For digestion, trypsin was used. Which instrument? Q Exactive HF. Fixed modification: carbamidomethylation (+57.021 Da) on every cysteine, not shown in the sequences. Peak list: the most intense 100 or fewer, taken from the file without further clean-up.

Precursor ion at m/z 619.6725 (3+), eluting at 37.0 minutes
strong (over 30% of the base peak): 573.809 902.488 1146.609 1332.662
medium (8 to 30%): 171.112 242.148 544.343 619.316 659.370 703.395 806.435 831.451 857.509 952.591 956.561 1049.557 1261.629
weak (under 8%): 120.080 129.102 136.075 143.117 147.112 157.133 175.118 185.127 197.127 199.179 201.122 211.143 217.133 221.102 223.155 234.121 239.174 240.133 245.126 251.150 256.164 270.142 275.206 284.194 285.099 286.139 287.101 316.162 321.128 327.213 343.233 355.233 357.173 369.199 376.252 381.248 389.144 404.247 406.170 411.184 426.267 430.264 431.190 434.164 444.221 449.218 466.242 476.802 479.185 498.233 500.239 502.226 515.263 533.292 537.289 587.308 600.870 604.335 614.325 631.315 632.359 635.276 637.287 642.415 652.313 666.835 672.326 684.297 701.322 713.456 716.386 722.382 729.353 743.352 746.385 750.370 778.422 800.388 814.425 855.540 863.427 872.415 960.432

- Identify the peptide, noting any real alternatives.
  VAALAVADPFAQAVEEKK
Probability: 0.99

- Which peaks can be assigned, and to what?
  147.112 = y1+ +K; 275.206 = y2+ +K; 404.247 = y3+ +E; 533.292 = y4+ +E; 632.359 = y5+ +V; 703.395 = y6+ +A; 831.451 = y7+ +Q; 902.488 = y8+ +A; 1049.557 = y9+ +F; 1146.609 = y10+ +P; 573.809 = y10++; 1261.629 = y11+ +D; 631.315 = y11++; 1332.662 = y12+ +A; 666.835 = y12++; 171.112 = b2+ +VA; 242.148 = b3+ +A; 355.233 = b4+ +L; 426.267 = b5+ +A; 129.102 = y1-H2O+; 814.425 = y7-NH3+; 143.117 = a2+; 157.133 = AL-CO internal; 185.127 = AL internal; 217.133 = PF-CO internal; 245.126 = PF internal; 256.164 = AAL internal; 284.194 = LAV internal; 286.139 = VAD internal; 316.162 = PFA internal; 357.173 = AVAD internal; 431.190 = ADPF internal; 444.221 = PFAQ internal; 614.325 = PFAQAV internal; 120.080 = imm. F

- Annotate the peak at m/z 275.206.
  For m/z 275.206, the assignment is y2+: the last 2 residues (KK), charge 1+.

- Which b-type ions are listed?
  b2, b3, b4 and b5.

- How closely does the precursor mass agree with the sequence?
  That is an error of -4.7 ppm, since the calculated m/z is 619.6754.